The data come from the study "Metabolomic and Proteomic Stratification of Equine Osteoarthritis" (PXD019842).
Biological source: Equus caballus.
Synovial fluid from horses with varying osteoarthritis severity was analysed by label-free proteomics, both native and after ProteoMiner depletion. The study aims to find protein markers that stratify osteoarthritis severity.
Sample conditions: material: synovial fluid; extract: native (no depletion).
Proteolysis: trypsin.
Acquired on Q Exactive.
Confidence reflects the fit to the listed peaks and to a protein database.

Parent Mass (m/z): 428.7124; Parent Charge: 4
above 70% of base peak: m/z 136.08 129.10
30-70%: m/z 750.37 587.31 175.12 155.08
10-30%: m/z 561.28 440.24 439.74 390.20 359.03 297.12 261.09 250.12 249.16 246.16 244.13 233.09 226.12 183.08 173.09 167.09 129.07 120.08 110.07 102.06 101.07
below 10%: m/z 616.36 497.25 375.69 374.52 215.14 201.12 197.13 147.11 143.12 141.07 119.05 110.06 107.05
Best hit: EANYIGADKYFH[+57.0215]AR [high, 90%]
Explained intensity: 58% | Bond coverage: 8 of 13 | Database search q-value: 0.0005 | Residues whose order the peaks leave open: E1-I5, G6-A7
Peak labels: int GA-CO at 101.07; a1 at 102.06; imm H at 110.07; imm F at 120.08; int GA at 129.07; imm Y at 136.08; a2 at 173.09; y1 at 175.12; b2-H2O at 183.08; int DK at 244.13; y2 at 246.16; b3-H2O at 297.12; y9+++ at 374.52; y5++ at 375.69; y6++ at 439.74; y3 at 440.24; y7++ at 497.25; y9++ at 561.28; y4 at 587.31; y5 at 750.37